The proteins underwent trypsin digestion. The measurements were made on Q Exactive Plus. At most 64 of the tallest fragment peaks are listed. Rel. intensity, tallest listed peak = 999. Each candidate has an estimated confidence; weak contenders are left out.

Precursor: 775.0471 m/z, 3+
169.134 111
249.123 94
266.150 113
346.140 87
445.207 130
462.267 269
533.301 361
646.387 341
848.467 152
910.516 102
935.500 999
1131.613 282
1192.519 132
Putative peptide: EFSVVDTNGENPVSAMIASISR
Match confidence: 0.90
PTMs: none
Formula: C98H159N27O36S
Error: +1.4 ppm
Cleavages seen: 6 of 21
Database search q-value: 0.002
Neutral mass: 2322.119 Da
Order taken from the database: E1-N11, P12-V13, A15-M16, S19-R22
Interpreted peaks: y4+ = 462.27, y5+ = 533.30, y6+ = 646.39, y8+ = 848.47, y9+ = 935.50, y11+ = 1131.61, b11+ = 1192.52, b3-H2O+ = 346.14, b4-H2O+ = 445.21, a2+ = 249.12